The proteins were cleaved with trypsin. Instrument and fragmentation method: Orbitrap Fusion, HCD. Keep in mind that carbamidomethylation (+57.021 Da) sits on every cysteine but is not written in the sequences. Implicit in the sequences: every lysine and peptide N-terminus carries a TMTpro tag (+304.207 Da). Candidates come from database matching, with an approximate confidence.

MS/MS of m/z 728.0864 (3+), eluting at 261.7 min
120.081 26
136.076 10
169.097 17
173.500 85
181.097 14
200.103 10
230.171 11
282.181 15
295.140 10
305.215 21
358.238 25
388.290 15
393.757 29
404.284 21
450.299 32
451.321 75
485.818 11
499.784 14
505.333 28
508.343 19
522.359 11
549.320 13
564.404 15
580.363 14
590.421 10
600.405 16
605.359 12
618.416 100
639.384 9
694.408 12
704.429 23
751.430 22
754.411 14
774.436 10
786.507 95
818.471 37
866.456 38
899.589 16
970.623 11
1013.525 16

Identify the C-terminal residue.
K (lysine).

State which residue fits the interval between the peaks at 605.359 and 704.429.
Between the peaks lies a gap of 99.070, matching valine (V), for which the residue mass is 99.068.

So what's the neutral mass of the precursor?
Take the m/z, subtract 1.00728, multiply what remains by 3, and you get 2181.237 Da.

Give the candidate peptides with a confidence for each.
VNSVNPTVVLTDMGK
Conf.: 0.99

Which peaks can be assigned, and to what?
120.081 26 ?
136.076 10 ?
169.097 17 ?
173.500 85 ?
181.097 14 ?
200.103 10 ?
230.171 11 ?
282.181 15 ?
295.140 10 ?
305.215 21 whole tag
358.238 25 ?
388.290 15 ?
393.757 29 ?
404.284 21 b1
450.299 32 ?
451.321 75 y1
485.818 11 ?
499.784 14 ?
505.333 28 ?
508.343 19 y2
522.359 11 ?
549.320 13 ?
564.404 15 ?
580.363 14 ?
590.421 10 ?
600.405 16 ?
605.359 12 b3
618.416 100 ?
639.384 9 y3
694.408 12 ?
704.429 23 b4
751.430 22 ?
754.411 14 y4
774.436 10 ?
786.507 95 ?
818.471 37 b5
866.456 38 ?
899.589 16 ?
970.623 11 ?
1013.525 16 ?
Probably co-isolated: VTIPALAAQFNGNEK (3+, m/z 727.76): b2 505.33, y2 580.36, b3 618.42, y3 694.41, y4 751.43, b5 786.51, b6 899.59, b7 970.62